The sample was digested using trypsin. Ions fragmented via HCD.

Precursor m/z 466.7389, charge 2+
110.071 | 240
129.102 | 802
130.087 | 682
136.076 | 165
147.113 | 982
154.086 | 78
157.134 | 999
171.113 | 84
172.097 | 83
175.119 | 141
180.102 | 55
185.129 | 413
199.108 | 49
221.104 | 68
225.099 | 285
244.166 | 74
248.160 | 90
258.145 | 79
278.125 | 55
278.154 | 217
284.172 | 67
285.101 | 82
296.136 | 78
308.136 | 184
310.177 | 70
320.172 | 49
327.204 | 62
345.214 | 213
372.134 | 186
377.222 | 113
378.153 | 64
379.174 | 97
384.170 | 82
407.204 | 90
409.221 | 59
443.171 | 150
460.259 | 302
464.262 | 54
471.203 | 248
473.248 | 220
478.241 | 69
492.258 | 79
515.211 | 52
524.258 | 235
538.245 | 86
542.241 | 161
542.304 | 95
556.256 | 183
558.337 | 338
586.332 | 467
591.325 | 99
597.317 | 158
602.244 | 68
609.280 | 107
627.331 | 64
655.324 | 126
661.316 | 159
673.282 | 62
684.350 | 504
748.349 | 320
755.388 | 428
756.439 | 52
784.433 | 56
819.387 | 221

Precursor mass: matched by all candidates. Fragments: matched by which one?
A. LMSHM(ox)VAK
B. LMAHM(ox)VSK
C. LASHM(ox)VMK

C, peptide LASHM(ox)VMK. Per candidate, the matched b and y ions number 3 for A, 2 for B and 11 for C.

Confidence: secure
Peak annotations: 147.11 -> y1, 278.15 -> y2, 377.22 -> y3, 524.26 -> y4, 661.32 -> y5, 748.35 -> y6, 819.39 -> y7, 185.13 -> b2, 409.22 -> b4, 556.26 -> b5, 655.32 -> b6, 129.10 -> y1-H2O, 130.09 -> y1-NH3, 460.26 -> y4-CH4SO, 597.32 -> y5-CH4SO, 684.35 -> y6-CH4SO, 755.39 -> y7-CH4SO, 492.26 -> b5-CH4SO, 538.25 -> b5-H2O, 591.33 -> b6-CH4SO, 157.13 -> a2, 244.17 -> a3, 627.33 -> a6, 225.10 -> internal SH, 278.13 -> internal ASH-H2O, 285.10 -> internal HM(ox), 296.14 -> internal ASH, 372.13 -> internal SHM(ox), 378.15 -> internal M(ox)VM, 384.17 -> internal HM(ox)V, 443.17 -> internal ASHM(ox), 471.20 -> internal SHM(ox)V, 515.21 -> internal HM(ox)VM, 110.07 -> Imm-H